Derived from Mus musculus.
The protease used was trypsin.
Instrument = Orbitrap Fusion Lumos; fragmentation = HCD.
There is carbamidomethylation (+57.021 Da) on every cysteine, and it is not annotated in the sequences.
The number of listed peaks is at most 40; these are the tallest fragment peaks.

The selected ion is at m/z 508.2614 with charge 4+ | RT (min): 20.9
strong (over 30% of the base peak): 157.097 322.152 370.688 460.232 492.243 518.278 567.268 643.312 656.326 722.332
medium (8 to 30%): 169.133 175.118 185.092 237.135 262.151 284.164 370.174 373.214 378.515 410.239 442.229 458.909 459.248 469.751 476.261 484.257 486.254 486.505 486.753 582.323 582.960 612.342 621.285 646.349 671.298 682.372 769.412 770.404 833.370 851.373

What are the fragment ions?
157.097 a2, 185.092 b2, 262.151 b5-H2O 2+, 284.164 b3, 370.174 y6 2+, 373.214 y3, 378.515 y10 3+, 442.229 y4-H3PO4, 458.909 y12 3+, 459.248 y12 3+ 13C, 469.751 y9-H3PO4 2+, 486.254 internal KEDI, 486.505 y17 4+, 486.753 y17 4+ 13C, 518.278 y10-H3PO4 2+, 567.268 y10 2+, 582.323 y11-H3PO4 2+, 582.960 y15 3+, 646.349 b12 2+, 656.326 b6, 769.412 b7, 770.404 y7-H3PO4

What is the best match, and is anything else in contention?
SPVKEDIKPPAEAKS[Phospho]PEK (confidence 0.99)